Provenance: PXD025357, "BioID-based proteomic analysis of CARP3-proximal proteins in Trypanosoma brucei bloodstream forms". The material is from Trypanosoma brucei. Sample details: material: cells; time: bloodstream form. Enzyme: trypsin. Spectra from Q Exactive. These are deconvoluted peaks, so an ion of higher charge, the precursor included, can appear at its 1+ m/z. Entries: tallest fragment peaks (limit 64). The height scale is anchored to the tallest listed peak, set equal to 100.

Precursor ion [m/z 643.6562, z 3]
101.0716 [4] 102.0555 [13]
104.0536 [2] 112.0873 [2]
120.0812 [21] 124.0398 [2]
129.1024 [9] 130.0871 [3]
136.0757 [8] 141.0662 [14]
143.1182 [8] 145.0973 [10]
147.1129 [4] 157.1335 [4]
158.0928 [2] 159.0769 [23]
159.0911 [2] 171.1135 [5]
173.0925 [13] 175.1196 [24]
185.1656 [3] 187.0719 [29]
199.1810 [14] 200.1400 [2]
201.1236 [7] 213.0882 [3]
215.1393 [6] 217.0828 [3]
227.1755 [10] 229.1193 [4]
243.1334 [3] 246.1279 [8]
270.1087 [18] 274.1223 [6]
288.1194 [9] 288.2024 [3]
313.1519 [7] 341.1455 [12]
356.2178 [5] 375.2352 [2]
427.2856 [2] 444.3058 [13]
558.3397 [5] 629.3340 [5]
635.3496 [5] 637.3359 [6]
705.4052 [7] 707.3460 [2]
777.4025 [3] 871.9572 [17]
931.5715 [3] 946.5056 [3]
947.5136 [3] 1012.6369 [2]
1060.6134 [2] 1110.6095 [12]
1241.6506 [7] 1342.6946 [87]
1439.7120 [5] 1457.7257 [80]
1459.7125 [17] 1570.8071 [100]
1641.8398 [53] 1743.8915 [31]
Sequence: GETALDTMFGFISDLRR
Conf.: very high
PTMs: none
Chemical formula: C84H133N23O27S
Theoretical neutral mass: 1927.9462 Da
Error: +0.3 ppm
Bond coverage: 9 of 16
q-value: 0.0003
Assigned peaks: 102.0555 [E immonium], 104.0536 [M immonium], 112.0873 [R-NH3 immonium], 120.0812 [F immonium], 145.0973 [internal TA-CO], 158.0928 [y1-NH3+], 159.0769 [a2+], 173.0925 [internal TA], 175.1196 [y1+], 187.0719 [b2+], 201.1236 [internal IS], 217.0828 [internal DT], 229.1193 [internal LD], 270.1087 [b3-H2O+], 288.1194 [b3+], 341.1455 [b4-H2O+], 444.3058 [y3+], 629.3340 [y5-NH3+], 777.4025 [y13-NH3++], 871.9572 [y15++], 946.5056 [y8-NH3+], 947.5136 [y8-NH3+ M+1], 1110.6095 [y9+], 1241.6506 [y10+], 1342.6946 [y11+], 1439.7120 [y12-H2O+], 1457.7257 [y12+], 1570.8071 [y13+], 1641.8398 [y14+]